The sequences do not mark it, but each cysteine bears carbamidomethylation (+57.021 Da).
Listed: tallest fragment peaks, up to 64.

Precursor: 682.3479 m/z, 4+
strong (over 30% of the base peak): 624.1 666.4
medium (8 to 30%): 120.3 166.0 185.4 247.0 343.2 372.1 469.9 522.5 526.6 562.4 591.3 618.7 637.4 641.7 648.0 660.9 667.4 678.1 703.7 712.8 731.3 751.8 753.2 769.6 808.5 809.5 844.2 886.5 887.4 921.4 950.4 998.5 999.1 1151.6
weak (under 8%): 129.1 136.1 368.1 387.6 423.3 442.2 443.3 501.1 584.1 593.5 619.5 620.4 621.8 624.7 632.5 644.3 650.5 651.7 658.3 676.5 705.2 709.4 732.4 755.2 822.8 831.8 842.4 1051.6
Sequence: YAHVFLPGASFLEKDGTFTNAERR
P(correct): 99%
Could also be: none close
Formula: C124H184N34O36; Calculated monoisotopic mass: 2725.3612 Da; Error: +0.5 ppm; Cleavages seen: 10 of 23; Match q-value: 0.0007
Ions assigned: 166.0 y2++, 372.1 b3, 442.2 y3-H2O, 522.5 b10++, 591.3 y15+++, 648.0 y11++, 666.4 y18+++, 678.1 parent-H2O++++, 712.8 y12++, 731.3 b6, 732.4 b6 isotope, 842.4 y14++, 921.4 y16++, 950.4 y17++, 998.5 y18++, 1051.6 y9

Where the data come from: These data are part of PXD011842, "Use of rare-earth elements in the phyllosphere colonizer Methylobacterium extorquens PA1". In terms of species, the sample is from Methylorubrum extorquens PA1. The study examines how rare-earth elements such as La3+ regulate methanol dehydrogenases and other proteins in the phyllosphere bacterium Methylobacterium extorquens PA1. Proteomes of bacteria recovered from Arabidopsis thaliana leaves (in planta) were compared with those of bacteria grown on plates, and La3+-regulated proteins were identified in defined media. Experimental condition: strain: PA1; material: bacterial cells. The proteins underwent trypsin digestion. Note that the data were acquired on Orbitrap Fusion with HCD fragmentation. Fragment masses are of low resolution, good to about 0.5 m/z.